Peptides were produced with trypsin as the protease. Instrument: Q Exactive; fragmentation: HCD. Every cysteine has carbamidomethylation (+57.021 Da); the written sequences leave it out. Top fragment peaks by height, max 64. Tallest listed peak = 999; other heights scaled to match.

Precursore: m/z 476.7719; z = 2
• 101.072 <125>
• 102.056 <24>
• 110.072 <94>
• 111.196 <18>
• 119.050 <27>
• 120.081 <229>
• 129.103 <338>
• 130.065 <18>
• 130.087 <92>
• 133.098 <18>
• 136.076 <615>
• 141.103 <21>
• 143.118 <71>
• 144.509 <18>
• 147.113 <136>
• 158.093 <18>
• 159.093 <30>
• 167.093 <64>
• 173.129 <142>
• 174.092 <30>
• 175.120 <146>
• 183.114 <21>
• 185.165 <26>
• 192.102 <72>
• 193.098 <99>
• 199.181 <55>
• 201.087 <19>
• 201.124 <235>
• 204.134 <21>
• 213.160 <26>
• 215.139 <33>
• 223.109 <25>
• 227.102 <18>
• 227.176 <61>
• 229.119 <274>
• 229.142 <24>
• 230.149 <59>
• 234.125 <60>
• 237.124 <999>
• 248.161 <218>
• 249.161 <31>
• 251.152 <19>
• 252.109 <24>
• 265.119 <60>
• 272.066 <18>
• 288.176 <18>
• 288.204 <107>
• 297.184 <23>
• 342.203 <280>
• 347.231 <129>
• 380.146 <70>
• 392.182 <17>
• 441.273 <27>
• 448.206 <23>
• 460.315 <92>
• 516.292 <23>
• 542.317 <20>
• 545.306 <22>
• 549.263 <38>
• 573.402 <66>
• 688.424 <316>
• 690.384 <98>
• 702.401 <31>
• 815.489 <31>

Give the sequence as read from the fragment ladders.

Precursor: m/z 476.7719; charge: 2+; neutral mass: 951.529 Da.

The y series goes from the C-terminus, and its starting value is water plus a proton (19.018):
y1 147.113: +128.095 = K
y2 248.161: +101.048 = T
y3 347.231: +99.070 = V
y4 460.315: +113.084 = L/I
y5 573.402: +113.087 = L/I
y6 688.424: +115.022 = D
Subtract the last y ion from the whole peptide (MH+): 264.11 = a gap that may be T + Y (this step gives no order)

b ions in order from the N-terminus, measured from a proton (1.007):
b2 265.119: +264.112 = a gap that may be T + Y (this step gives no order)
b3 380.146: +115.027 = D

That gives [gap 264.112]DLLVTK; these steps do not settle the rest. Any L could be I.

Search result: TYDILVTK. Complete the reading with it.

264.112: TY, 264.111 by calculation
Its calculated mass is 951.528 Da, and the precursor gives 951.529.

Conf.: 99%
Fragment annotation: 129.103 y1-H2O, 130.087 y1-NH3, 136.076 imm(Y), 147.113 y1, 173.129 internal VT-CO, 183.114 internal VT-H2O, 185.165 internal LV-CO, 199.181 internal IL-CO, 201.124 internal VT, 213.160 internal LV, 227.176 internal IL, 229.119 internal DI, 230.149 y2-H2O, 237.124 a2, 248.161 y2, 265.119 b2, 342.203 internal DIL, 347.231 y3, 380.146 b3, 392.182 internal YDI, 441.273 internal DILV, 460.315 y4, 573.402 y5, 688.424 y6